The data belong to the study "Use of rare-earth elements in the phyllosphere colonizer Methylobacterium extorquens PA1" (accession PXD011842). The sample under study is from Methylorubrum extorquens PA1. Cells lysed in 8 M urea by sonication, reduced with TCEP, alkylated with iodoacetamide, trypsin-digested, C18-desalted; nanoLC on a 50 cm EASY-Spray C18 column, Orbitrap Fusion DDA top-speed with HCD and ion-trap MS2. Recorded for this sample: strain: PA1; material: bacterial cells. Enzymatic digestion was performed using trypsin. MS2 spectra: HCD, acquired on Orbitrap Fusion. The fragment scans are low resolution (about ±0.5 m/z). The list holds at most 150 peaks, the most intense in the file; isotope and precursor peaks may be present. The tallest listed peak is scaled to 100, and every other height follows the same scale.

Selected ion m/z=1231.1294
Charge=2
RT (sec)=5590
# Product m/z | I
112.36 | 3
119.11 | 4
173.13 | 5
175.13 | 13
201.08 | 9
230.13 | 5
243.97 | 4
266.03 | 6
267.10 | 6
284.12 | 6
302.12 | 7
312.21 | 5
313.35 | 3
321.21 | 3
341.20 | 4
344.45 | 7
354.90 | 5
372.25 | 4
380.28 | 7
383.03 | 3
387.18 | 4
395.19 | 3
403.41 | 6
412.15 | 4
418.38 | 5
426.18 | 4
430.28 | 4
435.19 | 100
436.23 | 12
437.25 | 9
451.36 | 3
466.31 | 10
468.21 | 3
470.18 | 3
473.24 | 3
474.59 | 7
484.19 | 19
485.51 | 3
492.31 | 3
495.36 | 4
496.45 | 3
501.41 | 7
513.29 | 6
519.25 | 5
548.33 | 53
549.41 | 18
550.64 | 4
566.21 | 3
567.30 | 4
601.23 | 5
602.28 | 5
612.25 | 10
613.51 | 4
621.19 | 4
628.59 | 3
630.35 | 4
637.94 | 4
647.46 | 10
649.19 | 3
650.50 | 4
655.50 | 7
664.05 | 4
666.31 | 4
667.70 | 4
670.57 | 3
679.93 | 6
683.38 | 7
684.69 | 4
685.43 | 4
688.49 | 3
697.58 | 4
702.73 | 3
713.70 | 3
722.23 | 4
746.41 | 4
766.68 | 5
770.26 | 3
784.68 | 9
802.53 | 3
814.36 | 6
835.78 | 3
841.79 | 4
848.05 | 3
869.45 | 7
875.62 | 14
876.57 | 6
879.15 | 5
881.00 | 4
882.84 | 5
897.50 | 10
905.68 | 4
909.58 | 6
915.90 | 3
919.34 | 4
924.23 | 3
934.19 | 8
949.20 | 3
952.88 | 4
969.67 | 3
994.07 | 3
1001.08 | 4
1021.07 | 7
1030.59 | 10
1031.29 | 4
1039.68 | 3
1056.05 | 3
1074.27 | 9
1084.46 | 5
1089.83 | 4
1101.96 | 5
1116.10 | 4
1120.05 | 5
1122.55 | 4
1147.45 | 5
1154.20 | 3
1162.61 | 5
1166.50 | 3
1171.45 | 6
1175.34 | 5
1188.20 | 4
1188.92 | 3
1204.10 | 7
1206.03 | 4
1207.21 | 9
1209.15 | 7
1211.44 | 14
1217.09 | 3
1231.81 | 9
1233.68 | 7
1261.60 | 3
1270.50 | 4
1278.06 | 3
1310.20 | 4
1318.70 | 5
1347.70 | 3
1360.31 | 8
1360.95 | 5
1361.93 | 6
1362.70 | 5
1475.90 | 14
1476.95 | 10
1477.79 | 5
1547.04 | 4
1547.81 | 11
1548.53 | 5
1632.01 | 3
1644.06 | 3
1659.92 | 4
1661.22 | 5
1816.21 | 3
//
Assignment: TVAETQATLADGADEIDLVLPYR
Match confidence: 99%
Modified residues: none
Monoisotopic mass: 2460.2384 Da
Matched intensity: 36%
Observed mass: 2460.244 Da
Peak identities:
175.13	y1+ +R
435.19	y3+ +PY
548.33	y4+ +L
647.46	y5+ +V
875.62	y7+ +DL
1475.90	y13+
1659.92	y15+ +LA
201.08	b2+ +TV
802.53	b8+
321.21	y2-NH3+
484.19	b5-H2O+
612.25	b6-H2O+
683.38	b7-H2O+
897.50	b9-H2O+
1084.46	b11-NH3+
1211.44	b13-H2O+
173.13	a2+
602.28	a6+
436.23	y3+ 13C
549.41	y4+ 13C
876.57	y7+ 13C
1476.95	y13+ 13C